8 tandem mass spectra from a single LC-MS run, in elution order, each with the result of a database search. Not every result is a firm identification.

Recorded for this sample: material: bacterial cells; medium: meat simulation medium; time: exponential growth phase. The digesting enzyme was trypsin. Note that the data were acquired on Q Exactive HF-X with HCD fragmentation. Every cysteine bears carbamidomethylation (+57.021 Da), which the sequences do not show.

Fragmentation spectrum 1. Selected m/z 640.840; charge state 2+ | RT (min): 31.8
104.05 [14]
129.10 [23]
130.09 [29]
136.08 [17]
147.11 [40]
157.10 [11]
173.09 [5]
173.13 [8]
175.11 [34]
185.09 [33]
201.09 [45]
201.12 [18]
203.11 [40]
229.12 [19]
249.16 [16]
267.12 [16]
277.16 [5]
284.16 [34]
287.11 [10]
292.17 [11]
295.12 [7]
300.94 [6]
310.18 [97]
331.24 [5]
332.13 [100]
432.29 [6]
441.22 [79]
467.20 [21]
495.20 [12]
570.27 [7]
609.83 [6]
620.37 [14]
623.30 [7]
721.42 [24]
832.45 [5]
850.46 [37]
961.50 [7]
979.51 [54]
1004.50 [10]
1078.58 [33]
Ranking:
1. TTVEETSTTAIK	0.99
Interpreted peaks: y1 (147.11), y3 (331.24), y4 (432.29), y6 (620.37), y7 (721.42), y8 (850.46), y9 (979.51), y10 (1078.58), b2 (203.11), y1-H2O (129.10), y1-NH3 (130.09), y8-H2O (832.45), y9-H2O (961.50), b2-H2O (185.09), b3-H2O (284.16), a2 (175.11), internal TA (173.09), internal TV-CO (173.13), internal TV (201.12), internal VE (229.12)

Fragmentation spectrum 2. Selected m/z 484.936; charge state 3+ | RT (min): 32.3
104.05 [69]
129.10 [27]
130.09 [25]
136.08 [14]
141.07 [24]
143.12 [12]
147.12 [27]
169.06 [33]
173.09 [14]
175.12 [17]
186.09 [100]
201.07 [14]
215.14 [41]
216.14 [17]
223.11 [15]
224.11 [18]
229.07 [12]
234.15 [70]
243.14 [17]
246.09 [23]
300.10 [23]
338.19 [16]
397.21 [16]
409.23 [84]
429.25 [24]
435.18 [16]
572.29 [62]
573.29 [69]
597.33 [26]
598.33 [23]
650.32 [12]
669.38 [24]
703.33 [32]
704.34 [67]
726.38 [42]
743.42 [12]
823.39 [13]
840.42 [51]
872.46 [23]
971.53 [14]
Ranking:
1. TTAIIM(ox)HPSPVNR	0.60
2. something unlisted	0.40
Interpreted peaks: y6 (669.38), imm M (104.05)

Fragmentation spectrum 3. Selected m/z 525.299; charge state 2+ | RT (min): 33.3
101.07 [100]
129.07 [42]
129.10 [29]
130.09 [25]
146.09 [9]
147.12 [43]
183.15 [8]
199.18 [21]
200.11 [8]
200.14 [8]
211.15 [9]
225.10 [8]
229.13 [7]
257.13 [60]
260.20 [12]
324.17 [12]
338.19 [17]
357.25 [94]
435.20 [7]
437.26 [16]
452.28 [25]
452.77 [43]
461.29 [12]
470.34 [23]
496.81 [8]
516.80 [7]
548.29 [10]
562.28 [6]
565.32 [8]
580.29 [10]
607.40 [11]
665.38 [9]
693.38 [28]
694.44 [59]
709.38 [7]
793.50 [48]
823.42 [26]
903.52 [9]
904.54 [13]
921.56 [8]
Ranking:
1. IINNAYVSR	0.90
Interpreted peaks: y6 (709.38), y7 (823.42), b4-H2O (437.26), a2 (199.18)

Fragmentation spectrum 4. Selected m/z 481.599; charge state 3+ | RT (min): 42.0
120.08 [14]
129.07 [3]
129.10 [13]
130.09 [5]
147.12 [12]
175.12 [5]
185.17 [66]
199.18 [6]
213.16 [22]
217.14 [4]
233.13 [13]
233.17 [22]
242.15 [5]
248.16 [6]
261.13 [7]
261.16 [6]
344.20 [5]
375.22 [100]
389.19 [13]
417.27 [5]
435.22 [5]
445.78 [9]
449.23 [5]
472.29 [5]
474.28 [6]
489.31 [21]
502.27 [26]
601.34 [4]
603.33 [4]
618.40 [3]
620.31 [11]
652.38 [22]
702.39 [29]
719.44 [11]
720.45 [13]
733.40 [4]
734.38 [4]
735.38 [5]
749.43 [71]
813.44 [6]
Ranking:
1. GKFYTILGQSGSGK	0.90
Interpreted peaks: y1 (147.12), y5 (435.22), y7 (620.31), y8 (733.40), y1-NH3 (130.09), imm F (120.08)

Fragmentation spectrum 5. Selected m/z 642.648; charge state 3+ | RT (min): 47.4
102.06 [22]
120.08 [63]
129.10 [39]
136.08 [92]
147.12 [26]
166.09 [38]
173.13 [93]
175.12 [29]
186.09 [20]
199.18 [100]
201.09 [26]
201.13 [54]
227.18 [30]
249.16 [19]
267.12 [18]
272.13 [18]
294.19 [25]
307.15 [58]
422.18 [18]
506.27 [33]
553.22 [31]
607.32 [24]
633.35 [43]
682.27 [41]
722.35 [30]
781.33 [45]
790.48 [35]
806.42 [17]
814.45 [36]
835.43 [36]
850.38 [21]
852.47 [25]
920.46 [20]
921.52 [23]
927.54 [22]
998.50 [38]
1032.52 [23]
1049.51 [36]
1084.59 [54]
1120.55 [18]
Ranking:
1. LIENDKDGFIVEMDCK	0.99
Interpreted peaks: y1 (147.12), y2 (307.15), y3 (422.18), y4 (553.22), y5 (682.27), y6 (781.33), y14 2+ (850.38), b2 (227.18), b9 (1032.52), y1-H2O (129.10), a2 (199.18), imm E (102.06), imm F (120.08)

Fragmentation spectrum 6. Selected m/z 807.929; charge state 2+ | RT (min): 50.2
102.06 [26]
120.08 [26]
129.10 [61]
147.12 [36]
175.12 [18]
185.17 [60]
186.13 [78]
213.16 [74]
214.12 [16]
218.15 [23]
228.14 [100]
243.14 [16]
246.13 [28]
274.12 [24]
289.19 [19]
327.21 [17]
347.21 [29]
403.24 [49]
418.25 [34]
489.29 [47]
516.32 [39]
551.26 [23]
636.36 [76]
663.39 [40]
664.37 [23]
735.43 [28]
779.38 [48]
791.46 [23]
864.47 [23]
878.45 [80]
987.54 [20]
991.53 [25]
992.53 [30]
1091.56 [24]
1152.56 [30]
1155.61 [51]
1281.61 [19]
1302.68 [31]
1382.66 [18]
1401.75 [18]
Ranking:
1. (pyro)-QGLAQEANATSISTLK	0.60
2. MAKRDYYEALGVAK	0.05
3. something unlisted	0.35
Another sequence also explains some of the peaks.
Interpreted peaks (best match): y1 (147.12), y10-H2O (987.54)

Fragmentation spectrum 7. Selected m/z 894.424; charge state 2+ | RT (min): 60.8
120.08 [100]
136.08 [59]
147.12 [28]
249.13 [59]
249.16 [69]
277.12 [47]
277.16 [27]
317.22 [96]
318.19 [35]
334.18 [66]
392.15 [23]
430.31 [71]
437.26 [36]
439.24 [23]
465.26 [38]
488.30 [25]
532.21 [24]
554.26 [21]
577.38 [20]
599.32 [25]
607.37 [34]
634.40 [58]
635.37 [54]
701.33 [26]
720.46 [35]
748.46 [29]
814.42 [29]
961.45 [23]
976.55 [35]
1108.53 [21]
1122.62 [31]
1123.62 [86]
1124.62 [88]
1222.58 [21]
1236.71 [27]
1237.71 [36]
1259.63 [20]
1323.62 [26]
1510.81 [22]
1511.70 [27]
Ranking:
1. YLGMTNFM(ox)LFDTYR	0.99
Interpreted peaks: y3 (439.24), y4 (554.26), y5 (701.33), y6 (814.42), y7 (961.45), y8 (1108.53), y9 (1222.58), y10 (1323.62), y12 (1511.70), b2 (277.16), b3 (334.18), y10-CH4SO (1259.63), a2 (249.16), imm F (120.08), imm Y (136.08)

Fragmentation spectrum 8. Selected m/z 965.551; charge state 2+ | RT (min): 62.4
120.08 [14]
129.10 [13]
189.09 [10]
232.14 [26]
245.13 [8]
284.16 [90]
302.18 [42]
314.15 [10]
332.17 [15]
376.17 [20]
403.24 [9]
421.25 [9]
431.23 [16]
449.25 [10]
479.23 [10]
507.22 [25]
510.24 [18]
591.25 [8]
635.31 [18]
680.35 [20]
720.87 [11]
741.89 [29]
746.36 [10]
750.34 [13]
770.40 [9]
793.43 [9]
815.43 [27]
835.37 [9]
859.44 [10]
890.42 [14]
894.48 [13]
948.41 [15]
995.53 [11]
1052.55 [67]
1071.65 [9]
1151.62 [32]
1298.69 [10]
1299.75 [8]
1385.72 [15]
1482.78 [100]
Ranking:
1. (pyro)-QPITAHDIGAEGALTVLLK	0.60
2. something unlisted	0.40
Interpreted peaks: y11 (1071.65), y13 (1299.75), b7 (746.36), b8 (859.44), b15-H2O 2+ (720.87), b16-H2O 2+ (770.40)